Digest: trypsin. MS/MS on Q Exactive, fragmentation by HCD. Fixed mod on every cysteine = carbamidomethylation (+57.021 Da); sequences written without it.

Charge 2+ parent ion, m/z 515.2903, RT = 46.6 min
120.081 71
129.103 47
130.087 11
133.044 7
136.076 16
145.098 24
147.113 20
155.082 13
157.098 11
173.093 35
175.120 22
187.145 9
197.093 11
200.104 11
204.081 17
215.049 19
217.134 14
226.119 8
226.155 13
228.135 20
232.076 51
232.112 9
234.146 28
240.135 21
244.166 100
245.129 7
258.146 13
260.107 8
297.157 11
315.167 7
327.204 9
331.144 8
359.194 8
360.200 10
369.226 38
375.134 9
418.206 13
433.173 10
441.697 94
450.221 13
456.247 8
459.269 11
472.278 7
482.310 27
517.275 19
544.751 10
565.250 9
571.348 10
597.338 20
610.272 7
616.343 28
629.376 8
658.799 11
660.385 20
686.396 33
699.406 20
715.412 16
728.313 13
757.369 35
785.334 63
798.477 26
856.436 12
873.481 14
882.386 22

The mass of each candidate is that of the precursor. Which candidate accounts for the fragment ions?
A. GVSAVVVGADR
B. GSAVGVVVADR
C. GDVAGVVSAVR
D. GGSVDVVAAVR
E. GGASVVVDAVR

A, sequence GVSAVVVGADR. The b and y ions that match come to 8 for A, 3 for B, 1 for C, 1 for D and 1 for E.

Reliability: 99%
Peak annotations:
* 129.103 = a2
* 157.098 = b2
* 175.120 = y1
* 226.119 = b3-H2O
* 297.157 = b4-H2O
* 315.167 = b4
* 418.206 = y4
* 517.275 = y5
* 616.343 = y6
* 715.412 = y7
* 873.481 = y9